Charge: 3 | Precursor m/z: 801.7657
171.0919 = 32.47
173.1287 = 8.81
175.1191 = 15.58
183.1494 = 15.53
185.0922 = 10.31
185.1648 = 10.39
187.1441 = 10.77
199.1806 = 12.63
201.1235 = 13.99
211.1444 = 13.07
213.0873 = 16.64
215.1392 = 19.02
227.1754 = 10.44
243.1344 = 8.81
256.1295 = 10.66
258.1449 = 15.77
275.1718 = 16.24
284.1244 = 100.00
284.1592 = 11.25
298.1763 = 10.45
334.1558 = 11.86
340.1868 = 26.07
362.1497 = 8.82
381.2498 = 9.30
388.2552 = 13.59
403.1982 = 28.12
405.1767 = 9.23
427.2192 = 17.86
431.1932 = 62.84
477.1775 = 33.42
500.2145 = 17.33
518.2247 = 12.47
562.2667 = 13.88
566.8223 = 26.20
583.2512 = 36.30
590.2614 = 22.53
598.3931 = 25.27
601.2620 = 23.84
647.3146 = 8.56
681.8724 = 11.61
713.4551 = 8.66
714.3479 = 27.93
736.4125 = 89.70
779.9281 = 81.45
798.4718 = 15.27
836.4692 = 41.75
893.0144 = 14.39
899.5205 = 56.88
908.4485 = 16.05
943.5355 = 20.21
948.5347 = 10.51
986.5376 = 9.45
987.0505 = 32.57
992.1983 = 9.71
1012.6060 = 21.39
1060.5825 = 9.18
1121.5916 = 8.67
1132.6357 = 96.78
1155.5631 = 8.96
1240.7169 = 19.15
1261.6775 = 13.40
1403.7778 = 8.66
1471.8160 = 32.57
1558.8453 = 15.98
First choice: [+26.0157]-AGEFSTLLSPLEPEYKQVLQK [0.85]
Error: +0.8 ppm | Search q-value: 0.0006 | Precursor neutral mass: 2402.275 Da | Residues the ladder does not order: A1-E3, P10-L11, P13-V18, Q20-K21
Explained peaks: 173.13 (LS-CO internal), 183.15 (PL-CO internal), 185.09 (SP internal), 187.14 (TL-CO internal), 199.18 (LL-CO internal), 201.12 (LS internal), 211.14 (PL internal), 215.14 (TL internal), 227.18 (LL internal), 243.13 (LE internal), 256.13 (a3), 258.14 (y2-NH3), 275.17 (y2), 284.12 (b3), 298.18 (LSP internal), 340.19 (PLE internal), 388.26 (y3), 403.20 (a4), 427.22 (SPLE internal), 431.19 (b4), 500.21 (b5-H2O), 518.22 (b5), 566.82 (y9 2+), 601.26 (b6-H2O), 714.35 (b7-H2O), 736.41 (y12 2+), 779.93 (y13 2+), 836.47 (y14 2+), 893.01 (y15 2+), 943.54 (y16 2+), 987.05 (y17 2+), 1060.58 (y18 2+), 1132.64 (y9), 1261.68 (y10), 1471.82 (y12), 1558.85 (y13)

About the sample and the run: The analysed material came from Drosophila melanogaster. For digestion, trypsin was used. Acquisition: HCD on Q Exactive Plus.